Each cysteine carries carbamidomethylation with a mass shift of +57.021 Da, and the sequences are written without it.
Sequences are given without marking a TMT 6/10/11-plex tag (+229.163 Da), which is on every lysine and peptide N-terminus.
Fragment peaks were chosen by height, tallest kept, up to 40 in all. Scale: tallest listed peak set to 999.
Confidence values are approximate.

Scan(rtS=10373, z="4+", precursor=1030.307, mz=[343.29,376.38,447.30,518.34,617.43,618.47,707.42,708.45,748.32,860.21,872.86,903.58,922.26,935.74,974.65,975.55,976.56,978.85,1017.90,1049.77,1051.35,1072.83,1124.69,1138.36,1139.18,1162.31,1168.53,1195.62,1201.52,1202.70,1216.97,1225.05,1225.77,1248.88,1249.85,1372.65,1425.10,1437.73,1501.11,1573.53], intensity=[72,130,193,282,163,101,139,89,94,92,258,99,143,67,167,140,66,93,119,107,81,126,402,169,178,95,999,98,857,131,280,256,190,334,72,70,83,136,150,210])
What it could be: {"LPPVAPVAPISGMVQGVIEDVTGEREQDQQMVAAK": "high"}
PTMs: only the fixed ones | Formula: C174[13C]8H303N45[15N]2O56S2 | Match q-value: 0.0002 | Source protein: PAS domain S-box protein (PAPYR_6182, A0ABQ8UHE1) | Residues: 867-901 | Organism: Paratrimastix pyriformis | Stretches of unproven order: P2-A5, P6-V7, P9-Q15, G16-V17, I18-T22, G23-Q30
Fragment matches:
- y_3, 518.34
- y_20²⁺, 1216.97
- y_2, 447.30
- y_18²⁺ or y_30³⁺, 1138.36
- b_8, 974.65
- y_4, 617.43
- b_17²⁺, 922.26
- b_5, 707.42
- y_1, 376.38
- y_28³⁺, 1072.83
- b_7, 903.58
- y_5, 748.32
- b_18²⁺ or y_25³⁺, 978.85
- y_13²⁺, 860.21
- b_1, 343.29

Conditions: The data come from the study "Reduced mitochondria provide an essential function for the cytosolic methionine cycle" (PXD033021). Organism: Paratrimastix pyriformis. Conditions of this sample: material: cells; tmt channels: differential centrifugation subcellular fractions (LOPIT). Digestion protease: trypsin. Data were collected with CID fragmentation on Orbitrap Fusion. MS2 resolution: low (0.5 m/z tolerance).